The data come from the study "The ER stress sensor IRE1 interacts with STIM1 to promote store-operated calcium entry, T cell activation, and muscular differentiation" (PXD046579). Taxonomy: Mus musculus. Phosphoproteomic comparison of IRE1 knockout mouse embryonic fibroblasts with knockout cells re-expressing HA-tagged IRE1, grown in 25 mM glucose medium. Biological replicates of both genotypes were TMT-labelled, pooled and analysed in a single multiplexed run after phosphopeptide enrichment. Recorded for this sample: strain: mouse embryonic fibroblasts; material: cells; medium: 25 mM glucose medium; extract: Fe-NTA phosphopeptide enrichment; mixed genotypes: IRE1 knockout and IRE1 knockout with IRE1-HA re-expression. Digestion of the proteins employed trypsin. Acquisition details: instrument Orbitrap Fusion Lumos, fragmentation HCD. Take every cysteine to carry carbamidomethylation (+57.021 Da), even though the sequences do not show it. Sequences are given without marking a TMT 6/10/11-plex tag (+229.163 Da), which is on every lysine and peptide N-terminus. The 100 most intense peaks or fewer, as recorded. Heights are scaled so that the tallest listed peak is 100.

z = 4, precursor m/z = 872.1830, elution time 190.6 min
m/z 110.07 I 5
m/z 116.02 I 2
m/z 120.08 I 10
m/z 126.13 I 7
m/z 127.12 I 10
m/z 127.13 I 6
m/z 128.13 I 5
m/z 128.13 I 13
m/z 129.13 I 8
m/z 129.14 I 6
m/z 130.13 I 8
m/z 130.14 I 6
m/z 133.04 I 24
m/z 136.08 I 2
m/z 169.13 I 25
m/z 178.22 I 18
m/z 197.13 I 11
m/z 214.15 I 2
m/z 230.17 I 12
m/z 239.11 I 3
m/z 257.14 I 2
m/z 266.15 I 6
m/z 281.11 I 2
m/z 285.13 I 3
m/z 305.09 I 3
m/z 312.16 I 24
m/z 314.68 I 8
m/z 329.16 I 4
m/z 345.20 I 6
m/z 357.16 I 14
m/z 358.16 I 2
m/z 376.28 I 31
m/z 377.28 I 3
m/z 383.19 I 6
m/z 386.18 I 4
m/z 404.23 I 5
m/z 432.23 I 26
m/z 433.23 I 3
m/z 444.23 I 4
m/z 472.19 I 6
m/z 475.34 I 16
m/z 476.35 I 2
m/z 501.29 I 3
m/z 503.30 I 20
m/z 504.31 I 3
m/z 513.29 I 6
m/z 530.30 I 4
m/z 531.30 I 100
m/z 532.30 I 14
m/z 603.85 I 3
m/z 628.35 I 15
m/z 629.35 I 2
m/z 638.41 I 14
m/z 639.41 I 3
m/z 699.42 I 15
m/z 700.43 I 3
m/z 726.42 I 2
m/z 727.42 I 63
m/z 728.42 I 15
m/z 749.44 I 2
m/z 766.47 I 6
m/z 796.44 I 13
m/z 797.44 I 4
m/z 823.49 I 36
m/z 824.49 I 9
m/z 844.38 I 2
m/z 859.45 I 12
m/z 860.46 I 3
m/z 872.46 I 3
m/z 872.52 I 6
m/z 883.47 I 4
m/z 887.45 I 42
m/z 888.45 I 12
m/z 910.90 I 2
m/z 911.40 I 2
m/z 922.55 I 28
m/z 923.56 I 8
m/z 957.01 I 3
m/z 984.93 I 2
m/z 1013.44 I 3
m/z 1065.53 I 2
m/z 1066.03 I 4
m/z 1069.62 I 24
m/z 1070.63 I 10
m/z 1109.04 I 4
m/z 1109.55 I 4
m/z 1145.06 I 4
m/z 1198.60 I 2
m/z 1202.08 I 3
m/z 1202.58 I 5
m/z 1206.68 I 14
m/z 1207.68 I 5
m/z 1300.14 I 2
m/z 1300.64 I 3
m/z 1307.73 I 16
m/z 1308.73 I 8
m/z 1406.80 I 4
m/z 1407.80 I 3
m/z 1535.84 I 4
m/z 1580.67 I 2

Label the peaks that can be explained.
531.30 [b3], 727.42 [b5], 887.45 [b6], 823.49 [y5], 376.28 [y1], 922.55 [y6], 432.23 [b2], 169.13 [internal-VP-28], 312.16 [internal-PVD], 1069.62 [y7], 133.04 [Imm-C(cam)], 503.30 [a3], 1307.73 [y9], 475.34 [y2], 628.35 [b4], 728.42 [b5 iso1], 699.42 [a5], 638.41 [y3], 357.16 [internal-PVC], 532.30 [b3 iso1], 1206.68 [y8], 128.13 [reporter], 859.45 [a6], 888.45 [b6 iso1], 230.17 [cleaved tag], 197.13 [internal-VP], 120.08 [Imm-F], 127.12 [reporter], 1070.63 [y7 iso1], 824.49 [y5 iso1], 129.13 [reporter], 1308.73 [y9 iso1], 130.13 [reporter], 923.56 [y6 iso1], 126.13 [reporter], 127.13 [reporter], 513.29 [b3-18], 383.19 [internal-PVDA], 472.19 [internal-CPVD], 130.14 [reporter], 766.47 [y4], 345.20 [b1], 129.14 [reporter], 1207.68 [y8 iso1], 110.07 [Imm-H], 1202.58 [y19(2+) iso1], 404.23 [a2], 128.13 [reporter], 1066.03 [y16(2+) iso1], 1535.84 [y11], 1109.55 [y17(2+) iso1], 386.18 [internal-THF], 1406.80 [y10], 1109.04 [y17(2+)], 883.47 [y13(2+)], 285.13 [internal-HF], 1300.64 [y21(2+) iso1], 1407.80 [y10 iso1], 700.43 [a5 iso1], 239.11 [internal-TH], 1202.08 [y19(2+)], 957.01 [y14(2+)], 377.28 [y1 iso1], 433.23 [b2 iso1], 305.09 [internal-SGC], 639.41 [y3 iso1], 504.31 [a3 iso1], 603.85 [y8(2+)], 860.46 [a6 iso1], 1300.14 [y21(2+)], 1065.53 [y16(2+)], 358.16 [internal-EEV], 1198.60 [b9], 476.35 [y2 iso1], 629.35 [b4 iso1], 136.08 [Imm-Y], 749.44 [y4-17], 257.14 [internal-HF-28]

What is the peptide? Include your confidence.
DSVPVCPVDASGCFTEEVTHFVGQYVK
ID confidence: near certain, 99%
Competing matches: none

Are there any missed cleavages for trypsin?
It has none.

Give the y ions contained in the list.
y1, y2, y3, y4, y5, y6, y7, y8, y9, y10, y11, y13, y14, y16, y17, y19 and y21.